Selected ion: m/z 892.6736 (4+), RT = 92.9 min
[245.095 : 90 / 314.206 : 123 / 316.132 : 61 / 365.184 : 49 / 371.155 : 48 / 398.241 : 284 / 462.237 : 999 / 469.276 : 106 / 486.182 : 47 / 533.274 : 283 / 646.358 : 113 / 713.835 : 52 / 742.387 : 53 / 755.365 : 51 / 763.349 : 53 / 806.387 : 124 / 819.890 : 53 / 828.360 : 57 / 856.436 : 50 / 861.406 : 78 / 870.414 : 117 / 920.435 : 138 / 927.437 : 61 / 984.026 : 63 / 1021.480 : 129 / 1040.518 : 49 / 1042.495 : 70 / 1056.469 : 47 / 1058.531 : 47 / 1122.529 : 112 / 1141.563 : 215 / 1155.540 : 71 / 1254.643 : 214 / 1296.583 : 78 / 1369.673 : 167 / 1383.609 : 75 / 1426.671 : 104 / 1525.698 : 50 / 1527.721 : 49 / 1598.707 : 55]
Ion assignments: 365.184 y3 +M[Oxidation]AK; 462.237 y4 +P; 533.274 y5 +A; 646.358 y6 +L; 806.387 y7 +C[Carbamidomethyl]; 920.435 y8 +N; 1021.480 y9 +T; 1122.529 y10 +T; 1296.583 y11 +C[Propionamide]; 1383.609 y12 +S; 1598.707 y15 +SGA; 314.206 b3 +TIV; 1042.495 b9; 1141.563 b10 +V; 1254.643 b11 +L; 1369.673 b12 +D; 398.241 y4-64; 469.276 y5-64; 742.387 y7-64; 856.436 y8-64; 1058.531 y10-64; 755.365 b14-18^2+; 819.890 b15-18^2+; 870.414 b16-18^2+; 245.095 int. PM[Oxidation]; 316.132 int. APM[Oxidation]
Best match: TIVFNTNHDVLDGTETVISGASC[Propionamide]TTNC[Carbamidomethyl]LAPM[Oxidation]AK - probable, 90%
Molecular formula: C149H243N41O54S3; Measured neutral mass: 3566.665 Da; Residues whose order the peaks leave open: T1-V3, F4-D9, G13-I18, S19-A21, M31-K33

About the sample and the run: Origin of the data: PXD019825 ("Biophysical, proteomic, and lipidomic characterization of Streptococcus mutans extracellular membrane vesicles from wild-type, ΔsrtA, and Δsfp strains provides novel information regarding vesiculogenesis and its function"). Sample source (organism): Streptococcus mutans serotype C. Conditions of this sample: material: cytoplasmic membrane; medium: Terleckyj defined medium; genotype: wild type. Peptides were produced with trypsin as the protease. For these measurements the instrument was Q Exactive HF.